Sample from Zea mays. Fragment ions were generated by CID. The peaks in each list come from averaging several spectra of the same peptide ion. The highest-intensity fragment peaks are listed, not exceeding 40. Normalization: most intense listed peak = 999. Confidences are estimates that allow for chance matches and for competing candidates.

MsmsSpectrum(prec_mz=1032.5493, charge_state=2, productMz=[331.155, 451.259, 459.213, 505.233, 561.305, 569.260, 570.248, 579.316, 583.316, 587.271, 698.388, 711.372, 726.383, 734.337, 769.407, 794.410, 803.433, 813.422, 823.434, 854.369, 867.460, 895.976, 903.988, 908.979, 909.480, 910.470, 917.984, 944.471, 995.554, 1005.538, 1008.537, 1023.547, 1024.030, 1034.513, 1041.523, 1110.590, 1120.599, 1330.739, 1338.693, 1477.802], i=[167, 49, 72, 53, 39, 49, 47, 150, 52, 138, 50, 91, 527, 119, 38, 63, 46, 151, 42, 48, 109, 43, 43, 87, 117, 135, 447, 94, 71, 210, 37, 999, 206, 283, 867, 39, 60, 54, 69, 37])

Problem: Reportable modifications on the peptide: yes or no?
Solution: No modification to report.

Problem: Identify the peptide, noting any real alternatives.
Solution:
1) VHLTQFPSLPPLFQQTPN, probability 0.99

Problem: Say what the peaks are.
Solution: 331.155: y3, 451.259: b4, 459.213: y4, 505.233: FQQT internal, 561.305: b5-18, 569.260: y5-18, 570.248: y5-17, 579.316: b5, 583.316: PPLFQ internal, 587.271: y5, 698.388: a6, 711.372: PPLFQQ internal, 726.383: b6, 734.337: y6, 803.433: b14^2, 823.434: b7, 867.460: b15^2, 908.979: b16-18^2, 909.480: b16-18^2 M+1, 910.470: b8, 917.984: b16^2, 944.471: y8, 995.554: a9, 1005.538: b9-18, 1023.547: b9, 1024.030: precursor-17^2, 1041.523: y9, 1120.599: b10, 1330.739: b12, 1338.693: y12, 1477.802: b13

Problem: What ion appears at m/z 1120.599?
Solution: Peak at m/z 1120.599, assigned b10: the first 10 residues (VHLTQFPSLP), charge 1+.

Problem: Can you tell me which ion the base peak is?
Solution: Peak at m/z 1023.547, assigned b9: the first 9 residues (VHLTQFPSL), charge 1+.